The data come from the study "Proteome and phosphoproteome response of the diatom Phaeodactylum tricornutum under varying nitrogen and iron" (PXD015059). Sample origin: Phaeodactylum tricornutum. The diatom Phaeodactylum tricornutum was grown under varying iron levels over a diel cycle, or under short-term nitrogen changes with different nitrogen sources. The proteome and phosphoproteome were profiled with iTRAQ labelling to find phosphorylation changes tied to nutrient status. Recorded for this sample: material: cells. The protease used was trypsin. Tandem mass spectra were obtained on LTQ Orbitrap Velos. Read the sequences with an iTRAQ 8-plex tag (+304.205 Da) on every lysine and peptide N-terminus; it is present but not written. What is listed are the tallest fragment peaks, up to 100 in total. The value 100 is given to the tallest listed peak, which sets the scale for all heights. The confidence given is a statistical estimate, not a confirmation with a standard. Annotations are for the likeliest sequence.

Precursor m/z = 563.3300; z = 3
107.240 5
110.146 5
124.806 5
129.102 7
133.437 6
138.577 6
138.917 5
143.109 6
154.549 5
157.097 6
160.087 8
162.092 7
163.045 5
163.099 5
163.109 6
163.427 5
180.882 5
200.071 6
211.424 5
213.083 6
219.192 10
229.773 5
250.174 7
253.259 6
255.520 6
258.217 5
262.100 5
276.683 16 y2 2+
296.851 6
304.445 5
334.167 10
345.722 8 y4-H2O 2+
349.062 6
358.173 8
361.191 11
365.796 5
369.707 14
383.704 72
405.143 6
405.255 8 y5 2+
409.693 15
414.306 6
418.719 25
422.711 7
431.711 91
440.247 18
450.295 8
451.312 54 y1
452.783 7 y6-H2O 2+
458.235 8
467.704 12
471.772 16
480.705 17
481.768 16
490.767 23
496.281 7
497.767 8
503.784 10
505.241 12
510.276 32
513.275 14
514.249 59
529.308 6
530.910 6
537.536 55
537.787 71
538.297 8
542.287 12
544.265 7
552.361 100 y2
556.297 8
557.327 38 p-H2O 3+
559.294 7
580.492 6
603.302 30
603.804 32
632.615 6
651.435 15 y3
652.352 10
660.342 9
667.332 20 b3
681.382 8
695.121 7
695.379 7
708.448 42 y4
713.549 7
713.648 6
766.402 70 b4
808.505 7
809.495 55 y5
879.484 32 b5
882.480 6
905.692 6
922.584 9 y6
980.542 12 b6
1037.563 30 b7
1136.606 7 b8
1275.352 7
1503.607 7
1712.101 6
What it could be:
* M[Oxidation]TNVLTGVTK (99%)
Modifications: oxidation on M1 | Calculated monoisotopic mass: 1686.9800 Da | Share of listed intensity explained: 33% | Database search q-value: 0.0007 | Protein match: C2 domain-containing protein (PHATRDRAFT_49389, B7GAF5) | Organism: Phaeodactylum tricornutum | Precursor neutral mass: 1686.968 Da | Order not fixed by the main ion series: M1-N3